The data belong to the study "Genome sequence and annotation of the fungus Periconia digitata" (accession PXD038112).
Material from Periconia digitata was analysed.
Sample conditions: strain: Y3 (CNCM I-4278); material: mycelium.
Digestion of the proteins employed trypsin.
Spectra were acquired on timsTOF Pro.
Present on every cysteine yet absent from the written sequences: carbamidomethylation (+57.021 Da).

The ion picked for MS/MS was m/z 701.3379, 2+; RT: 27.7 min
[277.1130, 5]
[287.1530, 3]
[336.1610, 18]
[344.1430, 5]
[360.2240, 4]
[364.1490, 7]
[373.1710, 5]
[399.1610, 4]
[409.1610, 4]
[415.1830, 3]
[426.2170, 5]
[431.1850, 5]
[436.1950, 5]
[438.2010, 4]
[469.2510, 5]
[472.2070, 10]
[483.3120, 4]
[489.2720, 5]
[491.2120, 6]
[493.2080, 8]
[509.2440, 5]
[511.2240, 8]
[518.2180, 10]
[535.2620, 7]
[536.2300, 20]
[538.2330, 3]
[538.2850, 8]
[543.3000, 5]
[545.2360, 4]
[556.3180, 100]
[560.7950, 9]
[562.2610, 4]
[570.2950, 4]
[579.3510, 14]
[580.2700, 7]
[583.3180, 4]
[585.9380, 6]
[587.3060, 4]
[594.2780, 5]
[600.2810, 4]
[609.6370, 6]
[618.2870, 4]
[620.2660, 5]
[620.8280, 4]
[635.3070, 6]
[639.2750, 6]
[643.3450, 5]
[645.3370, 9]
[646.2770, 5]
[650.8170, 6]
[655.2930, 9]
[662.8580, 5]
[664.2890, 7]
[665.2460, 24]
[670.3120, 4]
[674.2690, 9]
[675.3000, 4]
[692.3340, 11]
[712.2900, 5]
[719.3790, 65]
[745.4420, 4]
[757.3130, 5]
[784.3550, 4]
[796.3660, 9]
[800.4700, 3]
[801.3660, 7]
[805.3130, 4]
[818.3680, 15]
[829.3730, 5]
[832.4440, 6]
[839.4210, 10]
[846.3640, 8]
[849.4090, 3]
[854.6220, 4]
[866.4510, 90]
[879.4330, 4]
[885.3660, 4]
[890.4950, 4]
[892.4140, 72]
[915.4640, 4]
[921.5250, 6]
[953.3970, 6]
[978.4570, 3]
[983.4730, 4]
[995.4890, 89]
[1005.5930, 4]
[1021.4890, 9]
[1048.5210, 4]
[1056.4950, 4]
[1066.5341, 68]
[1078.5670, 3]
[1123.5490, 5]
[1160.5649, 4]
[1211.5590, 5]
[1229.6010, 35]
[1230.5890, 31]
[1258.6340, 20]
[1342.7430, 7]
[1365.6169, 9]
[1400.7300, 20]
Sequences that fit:
  TAYAEFYPNGIR	almost certain, 99%
Mods: none
Formula: C65H92N16O19
Bonds covered: 7 of 11
From protein: Aldehyde dehydrogenase (PDIGIT_LOCUS15357, A0A9W4XS15)
Observed mass: 1400.661 Da
Order not fixed by the main ion series: P8-R12
Peak annotations: y5+ = 556.3180, y6+ = 719.3790, y7+ = 866.4510, y8+ = 995.4890, y9+ = 1066.5341, y10+ = 1229.6010, y11++ = 650.8170, b5+ = 536.2300, b7+ = 846.3640, y7-NH3+ = 849.4090, y8-NH3+ = 978.4570, y9-H2O+ = 1048.5210, b5-H2O+ = 518.2180, a7+ = 818.3680, prec-H2O++ = 692.3340, int YAE = 364.1490